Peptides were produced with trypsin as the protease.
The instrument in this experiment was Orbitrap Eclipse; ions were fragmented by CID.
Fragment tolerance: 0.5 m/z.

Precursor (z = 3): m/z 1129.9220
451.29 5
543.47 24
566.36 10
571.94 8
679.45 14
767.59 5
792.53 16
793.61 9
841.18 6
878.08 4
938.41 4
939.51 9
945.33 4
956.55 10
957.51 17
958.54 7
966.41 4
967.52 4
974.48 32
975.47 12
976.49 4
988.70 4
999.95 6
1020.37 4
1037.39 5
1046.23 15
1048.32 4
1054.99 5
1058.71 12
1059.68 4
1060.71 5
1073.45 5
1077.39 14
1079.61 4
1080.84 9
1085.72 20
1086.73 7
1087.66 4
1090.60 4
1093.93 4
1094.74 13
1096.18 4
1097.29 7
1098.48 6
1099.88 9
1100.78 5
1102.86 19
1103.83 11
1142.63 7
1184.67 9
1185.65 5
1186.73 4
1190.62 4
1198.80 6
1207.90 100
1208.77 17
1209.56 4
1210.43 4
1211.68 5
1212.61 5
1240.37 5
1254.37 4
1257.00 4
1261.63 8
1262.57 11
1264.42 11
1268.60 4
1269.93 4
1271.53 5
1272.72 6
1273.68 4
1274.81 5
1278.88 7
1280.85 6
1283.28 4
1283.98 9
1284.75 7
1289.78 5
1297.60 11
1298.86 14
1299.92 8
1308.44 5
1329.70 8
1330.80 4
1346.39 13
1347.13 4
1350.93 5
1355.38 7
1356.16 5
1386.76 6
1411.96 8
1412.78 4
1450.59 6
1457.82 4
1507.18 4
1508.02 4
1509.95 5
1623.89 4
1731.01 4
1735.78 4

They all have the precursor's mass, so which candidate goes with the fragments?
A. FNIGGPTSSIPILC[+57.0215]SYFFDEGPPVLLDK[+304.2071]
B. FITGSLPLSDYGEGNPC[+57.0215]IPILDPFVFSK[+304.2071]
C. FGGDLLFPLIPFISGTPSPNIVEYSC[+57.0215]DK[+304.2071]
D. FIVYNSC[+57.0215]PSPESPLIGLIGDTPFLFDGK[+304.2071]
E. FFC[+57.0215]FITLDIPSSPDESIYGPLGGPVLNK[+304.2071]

Select A (FNIGGPTSSIPILC[+57.0215]SYFFDEGPPVLLDK[+304.2071]). Matched b and y ions stand at 25 for A, 5 for B, 5 for C, 1 for D and 4 for E.

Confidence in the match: 99%
Annotation:
451.29  y1
543.47  y7++
566.36  y2
679.45  y3
792.53  y4
793.61  y4 isotope
956.55  b10-H2O
974.48  b10
975.47  b10 isotope
988.70  y6
1046.23  y15++
1085.72  y7
1086.73  y7 isotope
1102.86  y16++
1142.63  y8
1184.67  b12
1185.65  b12 isotope
1207.90  y18++
1264.42  y19++
1297.60  b13
1298.86  b24++ or y20-H2O++
1346.39  b25-H2O++
1386.76  y10
1457.82  b14